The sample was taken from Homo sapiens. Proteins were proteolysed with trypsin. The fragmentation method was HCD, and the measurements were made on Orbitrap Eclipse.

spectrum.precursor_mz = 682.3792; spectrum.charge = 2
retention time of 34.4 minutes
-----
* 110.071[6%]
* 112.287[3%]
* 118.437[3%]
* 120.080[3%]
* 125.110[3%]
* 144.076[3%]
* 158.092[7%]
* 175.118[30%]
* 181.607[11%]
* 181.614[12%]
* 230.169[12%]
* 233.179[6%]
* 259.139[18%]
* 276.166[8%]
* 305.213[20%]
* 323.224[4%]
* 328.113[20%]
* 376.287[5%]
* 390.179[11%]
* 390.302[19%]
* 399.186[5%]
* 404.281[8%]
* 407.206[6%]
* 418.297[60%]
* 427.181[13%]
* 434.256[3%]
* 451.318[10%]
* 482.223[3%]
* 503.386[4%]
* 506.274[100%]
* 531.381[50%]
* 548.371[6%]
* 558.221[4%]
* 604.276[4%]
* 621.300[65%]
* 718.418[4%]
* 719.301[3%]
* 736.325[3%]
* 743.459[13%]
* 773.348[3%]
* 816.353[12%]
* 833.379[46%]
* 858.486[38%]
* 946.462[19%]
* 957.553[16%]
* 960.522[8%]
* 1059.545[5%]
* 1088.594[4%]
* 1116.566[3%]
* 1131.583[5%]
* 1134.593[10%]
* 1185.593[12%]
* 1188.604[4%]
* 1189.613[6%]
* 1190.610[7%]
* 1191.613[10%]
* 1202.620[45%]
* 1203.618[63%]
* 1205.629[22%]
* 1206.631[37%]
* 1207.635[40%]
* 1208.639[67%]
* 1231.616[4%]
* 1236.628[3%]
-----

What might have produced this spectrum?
{"[TMTpro]-LIPDDVMTR": "high"}

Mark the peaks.
m/z 158.092: y1-NH3
m/z 175.118: y1
m/z 259.139: y2-NH3
m/z 276.166: y2
m/z 305.213: intact tag
m/z 328.113: internal PDD
m/z 390.179: y3-NH3
m/z 390.302: a1
m/z 407.206: y3
m/z 418.297: b1
m/z 427.181: internal PDDV
m/z 503.386: a2
m/z 506.274: y4
m/z 531.381: b2
m/z 558.221: internal PDDVM
m/z 604.276: y5-NH3
m/z 621.300: y5
m/z 719.301: y6-NH3
m/z 736.325: y6
m/z 743.459: b4
m/z 816.353: y7-NH3
m/z 833.379: y7
m/z 858.486: b5
m/z 946.462: y8
m/z 957.553: b6
m/z 1088.594: b7